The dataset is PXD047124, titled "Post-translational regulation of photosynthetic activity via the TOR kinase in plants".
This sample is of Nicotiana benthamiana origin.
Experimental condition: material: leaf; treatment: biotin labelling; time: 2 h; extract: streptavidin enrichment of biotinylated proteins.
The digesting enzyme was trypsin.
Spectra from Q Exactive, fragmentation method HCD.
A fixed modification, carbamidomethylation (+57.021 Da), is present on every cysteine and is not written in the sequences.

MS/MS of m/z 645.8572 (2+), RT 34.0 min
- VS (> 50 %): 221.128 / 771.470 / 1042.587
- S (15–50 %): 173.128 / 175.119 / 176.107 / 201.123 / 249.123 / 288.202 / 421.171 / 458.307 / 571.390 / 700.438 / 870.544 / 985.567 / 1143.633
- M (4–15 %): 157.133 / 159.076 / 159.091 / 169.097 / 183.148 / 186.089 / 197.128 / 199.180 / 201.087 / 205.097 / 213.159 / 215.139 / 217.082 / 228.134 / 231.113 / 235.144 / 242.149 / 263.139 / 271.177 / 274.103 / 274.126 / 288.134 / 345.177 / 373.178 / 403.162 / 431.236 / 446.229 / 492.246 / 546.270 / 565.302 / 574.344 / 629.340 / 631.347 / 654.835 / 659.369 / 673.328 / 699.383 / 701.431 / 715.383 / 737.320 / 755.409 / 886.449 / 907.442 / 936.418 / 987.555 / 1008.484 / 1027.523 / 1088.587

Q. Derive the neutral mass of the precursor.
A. 1289.700 Da, calculated as (m/z − 1.00728) × 2.

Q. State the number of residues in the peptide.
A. A total of 12 residues.

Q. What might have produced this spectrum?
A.
#1 FTGDVAELGIIR (firm)

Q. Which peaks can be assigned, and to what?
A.
159.08,internal TG
175.12,y1
201.09,internal AE
221.13,a2
231.11,b2-18
249.12,b2
271.18,y2-17
274.10,internal TGD
288.13,b3-18
288.20,y2
403.16,b4-18
421.17,b4
458.31,y4
571.39,y5
700.44,y6
771.47,y7
870.54,y8
985.57,y9
1042.59,y10
1143.63,y11

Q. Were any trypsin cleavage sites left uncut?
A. No, none.

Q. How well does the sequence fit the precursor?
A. With a calculated m/z of 645.8563, the error comes to +1.5 ppm.

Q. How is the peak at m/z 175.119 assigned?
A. m/z 175.119 represents y1, namely the last residue (R), charge 1+.

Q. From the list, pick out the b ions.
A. b2 and b4.